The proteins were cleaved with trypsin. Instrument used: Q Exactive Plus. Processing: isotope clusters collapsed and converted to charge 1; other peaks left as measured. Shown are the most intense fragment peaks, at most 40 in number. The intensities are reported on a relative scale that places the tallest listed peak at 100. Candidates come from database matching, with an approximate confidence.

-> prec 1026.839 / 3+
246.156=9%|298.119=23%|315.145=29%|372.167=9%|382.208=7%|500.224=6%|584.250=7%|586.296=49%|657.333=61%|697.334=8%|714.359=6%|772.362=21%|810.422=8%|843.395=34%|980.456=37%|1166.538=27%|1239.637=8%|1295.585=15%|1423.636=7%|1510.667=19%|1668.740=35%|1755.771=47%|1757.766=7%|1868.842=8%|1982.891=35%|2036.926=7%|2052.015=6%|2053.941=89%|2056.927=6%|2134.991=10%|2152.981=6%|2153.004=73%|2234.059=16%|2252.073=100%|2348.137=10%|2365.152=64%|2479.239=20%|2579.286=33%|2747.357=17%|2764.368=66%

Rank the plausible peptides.
WQGQTLIVVANLSGTSQEWHADAPGGEAR (99%)

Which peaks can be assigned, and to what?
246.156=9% y2|298.119=23% b2-17|315.145=29% b2|372.167=9% b3|382.208=7% ?|500.224=6% b4|584.250=7% b5-17|586.296=49% y6|657.333=61% y7|697.334=8% b6-17|714.359=6% b6|772.362=21% y8|810.422=8% b7-17|843.395=34% y9|980.456=37% y10|1166.538=27% y11|1239.637=8% ?|1295.585=15% y12|1423.636=7% y13|1510.667=19% y14|1668.740=35% y16|1755.771=47% y17|1757.766=7% ?|1868.842=8% y18|1982.891=35% y19|2036.926=7% y20-17|2052.015=6% ?|2053.941=89% y20|2056.927=6% ?|2134.991=10% y21-18|2152.981=6% ?|2153.004=73% y21|2234.059=16% y22-18|2252.073=100% y22|2348.137=10% y23-17|2365.152=64% y23|2479.239=20% ?|2579.286=33% y25|2747.357=17% y27-17|2764.368=66% y27

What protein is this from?
Alpha,alpha-phosphotrehalase (treC, A0A7H8U9P7), residues 494 to 522.

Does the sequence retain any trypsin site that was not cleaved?
It has none.

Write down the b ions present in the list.
b2, b3, b4 and b6.